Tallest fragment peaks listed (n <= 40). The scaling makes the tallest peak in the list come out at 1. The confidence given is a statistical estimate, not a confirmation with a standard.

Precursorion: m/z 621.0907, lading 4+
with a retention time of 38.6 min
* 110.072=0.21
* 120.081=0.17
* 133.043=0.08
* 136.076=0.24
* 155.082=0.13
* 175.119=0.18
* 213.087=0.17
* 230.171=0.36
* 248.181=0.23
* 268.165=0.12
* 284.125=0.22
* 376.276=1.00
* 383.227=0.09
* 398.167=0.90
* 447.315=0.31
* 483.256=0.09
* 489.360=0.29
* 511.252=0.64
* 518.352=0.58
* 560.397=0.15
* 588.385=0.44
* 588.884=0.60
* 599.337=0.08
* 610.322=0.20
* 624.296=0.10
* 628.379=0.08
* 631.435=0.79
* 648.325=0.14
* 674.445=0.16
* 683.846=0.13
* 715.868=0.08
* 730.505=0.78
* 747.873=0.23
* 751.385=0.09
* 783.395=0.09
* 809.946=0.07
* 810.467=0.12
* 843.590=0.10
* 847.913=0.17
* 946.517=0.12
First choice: [TMT6plex]-M[Oxidation]K[TMT6plex]EEMDGAQAELNALK[TMT6plex] 55% / [TMT6plex]-MK[TMT6plex]EEM[Oxidation]DGAQAELNALK[TMT6plex] 45%
Protein's organism: Rattus norvegicus
What each peak is (first sequence): y1 = 376.276; y2 = 489.360; y3 = 560.397; y4 = 674.445; b7++ = 648.325; b8++ = 683.846; b9++ = 747.873; b10++ = 783.395; b11++ = 847.913; intact tag = 230.171

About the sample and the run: Organism of origin: Rattus norvegicus. Recorded for this sample: material: adenohypophysis; multiplexed conditions: negative control and GnRH (gonadorelin) treated. Proteins were digested with trypsin. These are HCD spectra acquired on Q Exactive HF.